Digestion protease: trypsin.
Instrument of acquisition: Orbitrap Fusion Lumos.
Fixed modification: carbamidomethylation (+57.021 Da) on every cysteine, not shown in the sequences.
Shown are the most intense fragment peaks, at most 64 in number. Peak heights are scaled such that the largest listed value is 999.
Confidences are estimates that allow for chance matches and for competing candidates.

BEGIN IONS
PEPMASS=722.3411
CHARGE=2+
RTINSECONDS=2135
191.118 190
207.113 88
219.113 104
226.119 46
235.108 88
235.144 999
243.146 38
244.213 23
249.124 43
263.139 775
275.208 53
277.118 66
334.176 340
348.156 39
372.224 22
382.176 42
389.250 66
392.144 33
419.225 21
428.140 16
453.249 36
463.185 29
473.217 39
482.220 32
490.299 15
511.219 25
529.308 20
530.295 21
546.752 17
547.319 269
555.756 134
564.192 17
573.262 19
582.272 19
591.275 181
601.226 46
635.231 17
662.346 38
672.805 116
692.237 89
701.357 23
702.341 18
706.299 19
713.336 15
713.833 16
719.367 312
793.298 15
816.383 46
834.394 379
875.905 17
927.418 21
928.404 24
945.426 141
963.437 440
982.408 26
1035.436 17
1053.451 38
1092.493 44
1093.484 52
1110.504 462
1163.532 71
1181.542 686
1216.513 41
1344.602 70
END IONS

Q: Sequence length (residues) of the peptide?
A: A total of 13 residues.

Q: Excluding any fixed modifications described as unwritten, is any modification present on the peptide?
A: No, nothing to report.

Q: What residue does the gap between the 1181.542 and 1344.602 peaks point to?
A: Measured gap 163.060 versus residue mass 163.063: a match to tyrosine (Y).

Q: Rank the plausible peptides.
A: VYAFEDGDGTNKK 99%

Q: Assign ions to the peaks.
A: 191.118 (int AF-CO), 207.113 (int YA-CO), 219.113 (int AF), 235.108 (int YA), 235.144 (a_2), 243.146 (int NK), 249.124 (int FE-CO), 263.139 (b_2), 275.208 (y_2), 277.118 (int FE), 334.176 (b_3), 348.156 (int AFE), 372.224 (y_3-NH3), 382.176 (int YAF), 389.250 (y_3), 392.144 (int FED), 463.185 (int AFED), 473.217 (y_9-H2O²⁺), 482.220 (y_9²⁺), 490.299 (y_4), 511.219 (int YAFE), 529.308 (y_5-H2O), 530.295 (y_5-NH3), 546.752 (y_10-H2O²⁺), 547.319 (y_5), 555.756 (y_10²⁺), 582.272 (y_11-H2O²⁺), 591.275 (y_11²⁺), 662.346 (y_6), 672.805 (y_12²⁺), 701.357 (y_7-H2O), 702.341 (y_7-NH3), 713.336 (prec-H2O²⁺), 713.833 (prec-NH3²⁺), 719.367 (y_7), 816.383 (y_8-H2O), 834.394 (y_8), 945.426 (y_9-H2O), 963.437 (y_9), 1092.493 (y_10-H2O), 1093.484 (y_10-NH3), 1110.504 (y_10), 1163.532 (y_11-H2O), 1181.542 (y_11), 1344.602 (y_12)

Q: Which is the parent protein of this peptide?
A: Pyruvate, phosphate dikinase (PPDK, P37213), residues 4 to 16 (shared; other genes: 1).

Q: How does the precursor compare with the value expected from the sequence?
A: The calculated m/z comes out at 722.3412, for an error of -0.1 ppm.